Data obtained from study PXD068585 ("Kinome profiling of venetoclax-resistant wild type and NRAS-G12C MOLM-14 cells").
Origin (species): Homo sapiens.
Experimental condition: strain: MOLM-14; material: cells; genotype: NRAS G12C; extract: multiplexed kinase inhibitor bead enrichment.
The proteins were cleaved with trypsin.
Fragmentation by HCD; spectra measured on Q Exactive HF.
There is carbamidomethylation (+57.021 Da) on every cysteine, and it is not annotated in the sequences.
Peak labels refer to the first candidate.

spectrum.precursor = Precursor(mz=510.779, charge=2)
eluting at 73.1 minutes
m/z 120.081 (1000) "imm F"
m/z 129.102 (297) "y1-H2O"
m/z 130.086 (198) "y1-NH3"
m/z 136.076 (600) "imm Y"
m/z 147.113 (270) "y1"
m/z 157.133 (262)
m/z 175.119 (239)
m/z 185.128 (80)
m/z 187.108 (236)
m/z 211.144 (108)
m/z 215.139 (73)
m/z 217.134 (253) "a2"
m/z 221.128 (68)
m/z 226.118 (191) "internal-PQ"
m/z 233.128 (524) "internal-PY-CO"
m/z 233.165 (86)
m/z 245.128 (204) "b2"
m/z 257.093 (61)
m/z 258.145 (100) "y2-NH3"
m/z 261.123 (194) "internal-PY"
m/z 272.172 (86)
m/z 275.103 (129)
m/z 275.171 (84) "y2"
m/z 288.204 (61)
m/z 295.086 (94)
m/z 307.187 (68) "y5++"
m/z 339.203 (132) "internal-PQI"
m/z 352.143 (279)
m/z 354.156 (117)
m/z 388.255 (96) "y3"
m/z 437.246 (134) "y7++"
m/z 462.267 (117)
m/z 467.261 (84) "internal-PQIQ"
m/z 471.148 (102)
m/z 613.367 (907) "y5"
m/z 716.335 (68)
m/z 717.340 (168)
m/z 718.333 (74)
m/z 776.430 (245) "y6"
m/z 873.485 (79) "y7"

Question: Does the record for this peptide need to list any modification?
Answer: None to report.

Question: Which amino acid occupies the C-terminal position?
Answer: K, that is, lysine.

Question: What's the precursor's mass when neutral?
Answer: The value is 1019.543 Da, the product of (m/z − 1.00728) and 2.

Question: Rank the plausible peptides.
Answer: FPYPQIQK (99%)

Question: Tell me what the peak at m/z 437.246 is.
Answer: The peak at m/z 437.246 comes from y7++, that is, the last 7 residues (PYPQIQK), charge 2+.